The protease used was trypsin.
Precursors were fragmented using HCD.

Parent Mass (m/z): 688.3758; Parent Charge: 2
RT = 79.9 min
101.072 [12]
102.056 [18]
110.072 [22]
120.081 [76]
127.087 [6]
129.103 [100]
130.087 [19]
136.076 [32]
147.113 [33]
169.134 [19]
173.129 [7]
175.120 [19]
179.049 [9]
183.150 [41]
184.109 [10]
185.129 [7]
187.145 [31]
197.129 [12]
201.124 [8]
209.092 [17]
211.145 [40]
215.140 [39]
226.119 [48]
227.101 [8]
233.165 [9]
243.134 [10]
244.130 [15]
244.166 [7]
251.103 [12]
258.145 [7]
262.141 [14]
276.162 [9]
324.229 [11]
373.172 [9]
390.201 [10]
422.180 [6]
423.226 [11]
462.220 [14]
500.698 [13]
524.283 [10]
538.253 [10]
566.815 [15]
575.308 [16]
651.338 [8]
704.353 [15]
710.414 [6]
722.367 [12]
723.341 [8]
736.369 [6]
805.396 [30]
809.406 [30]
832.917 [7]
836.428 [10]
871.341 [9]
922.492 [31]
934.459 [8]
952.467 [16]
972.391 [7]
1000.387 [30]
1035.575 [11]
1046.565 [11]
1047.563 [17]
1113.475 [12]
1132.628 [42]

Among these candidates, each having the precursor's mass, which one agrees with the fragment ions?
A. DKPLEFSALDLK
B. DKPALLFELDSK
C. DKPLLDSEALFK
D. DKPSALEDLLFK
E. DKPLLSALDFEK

E fits best.

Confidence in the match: very high, 99%
Assigned peaks: [(129.103, "y1-H2O"), (120.081, "imm F"), (226.119, "b2-H2O"), (1132.628, "y10"), (147.113, "y1"), (922.492, "y8"), (809.406, "y7"), (130.087, "y1-NH3"), (102.056, "imm E"), (244.130, "b2"), (566.815, "y10++"), (722.367, "y6"), (423.226, "y3"), (324.229, "PLL internal"), (1035.575, "y9"), (538.253, "y4"), (227.101, "b2-NH3"), (651.338, "y5"), (258.145, "y2-H2O")]